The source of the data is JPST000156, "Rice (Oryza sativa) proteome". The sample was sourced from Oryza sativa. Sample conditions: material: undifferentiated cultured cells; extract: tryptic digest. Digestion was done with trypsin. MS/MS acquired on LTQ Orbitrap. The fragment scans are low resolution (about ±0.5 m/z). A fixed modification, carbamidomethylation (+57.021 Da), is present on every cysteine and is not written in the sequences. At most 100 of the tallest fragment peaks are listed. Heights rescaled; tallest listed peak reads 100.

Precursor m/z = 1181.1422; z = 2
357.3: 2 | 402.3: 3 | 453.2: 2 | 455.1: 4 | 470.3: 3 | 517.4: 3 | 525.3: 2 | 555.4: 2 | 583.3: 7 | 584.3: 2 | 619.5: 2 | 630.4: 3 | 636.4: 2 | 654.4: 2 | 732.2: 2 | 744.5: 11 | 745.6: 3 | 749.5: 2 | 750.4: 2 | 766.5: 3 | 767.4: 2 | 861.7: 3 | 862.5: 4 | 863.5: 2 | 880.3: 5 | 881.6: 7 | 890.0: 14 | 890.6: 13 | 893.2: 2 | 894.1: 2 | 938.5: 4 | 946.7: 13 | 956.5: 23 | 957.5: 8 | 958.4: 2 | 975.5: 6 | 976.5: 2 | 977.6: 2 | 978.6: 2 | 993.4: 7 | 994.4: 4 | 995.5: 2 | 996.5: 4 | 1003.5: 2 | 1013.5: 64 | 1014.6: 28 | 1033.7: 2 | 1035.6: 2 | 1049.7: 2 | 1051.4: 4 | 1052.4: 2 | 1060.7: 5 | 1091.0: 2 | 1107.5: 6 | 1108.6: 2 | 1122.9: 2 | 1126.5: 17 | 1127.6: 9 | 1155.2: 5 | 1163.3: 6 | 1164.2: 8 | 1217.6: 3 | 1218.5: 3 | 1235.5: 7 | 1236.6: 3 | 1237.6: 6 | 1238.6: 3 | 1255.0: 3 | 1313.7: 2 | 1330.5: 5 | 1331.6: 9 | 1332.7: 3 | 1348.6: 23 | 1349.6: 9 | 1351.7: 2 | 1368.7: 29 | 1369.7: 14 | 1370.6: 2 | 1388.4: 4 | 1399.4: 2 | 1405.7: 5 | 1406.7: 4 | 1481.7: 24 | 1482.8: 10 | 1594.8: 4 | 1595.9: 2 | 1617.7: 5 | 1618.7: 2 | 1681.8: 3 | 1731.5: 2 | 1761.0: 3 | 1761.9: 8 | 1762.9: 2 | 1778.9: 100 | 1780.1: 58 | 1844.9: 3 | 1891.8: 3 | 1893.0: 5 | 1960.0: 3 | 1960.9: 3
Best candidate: LQDLLPSIINQLGPDNLDNLR [99%]
Mods: none | Elemental formula: C103H173N29O34 | Mass error: -0.1 ppm | Bond coverage: 15 of 20 | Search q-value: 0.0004 | Measured neutral mass: 2360.270 Da | Order not shown by the fragments: L1-Q2, D3-L4, P14-D15, N19-R21
Fragment ions: 402.3 y3 +NLR, 517.4 y4 +D, 630.4 y5 +L, 744.5 y6 +N, 956.5 y8 +PD, 1013.5 y9 +G, 1126.5 y10 +L, 1368.7 y12 +NQ, 1481.7 y13 +I, 1594.8 y14 +I, 1681.8 y15 +S, 1778.9 y16 +P, 890.0 y16++, 946.7 y17++ +L, 1060.7 y19++ +DL, 470.3 b4, 583.3 b5 +L, 880.3 b8 +PSI, 993.4 b9 +I, 1107.5 b10 +N, 1235.5 b11 +Q, 1348.6 b12 +L, 1405.7 b13 +G, 1617.7 b15 +PD, 1844.9 b17 +NL, 1960.0 b18 +D, 938.5 y8-H2O, 996.5 y9-NH3, 1237.6 y11-NH3, 1351.7 y12-NH3, 1761.0 y16-H2O, 1761.9 y16-NH3, 453.2 b4-NH3, 749.5 b7-H2O, 862.5 b8-H2O, 975.5 b9-H2O, 1217.6 b11-H2O, 1331.6 b12-NH3, 584.3 b5 iso1, 745.6 y6 iso1, 957.5 y8 iso1, 994.4 b9 iso1, 1014.6 y9 iso1, 1127.6 y10 iso1, 1238.6 y11-NH3 iso1, 1332.7 b12-NH3 iso1, 1349.6 b12 iso1, 1369.7 y12 iso1, 1406.7 b13 iso1, 1482.8 y13 iso1, 1595.9 y14 iso1, 1618.7 b15 iso1, 1762.9 y16-NH3 iso1, 1780.1 y16 iso1, 1960.9 b18 iso1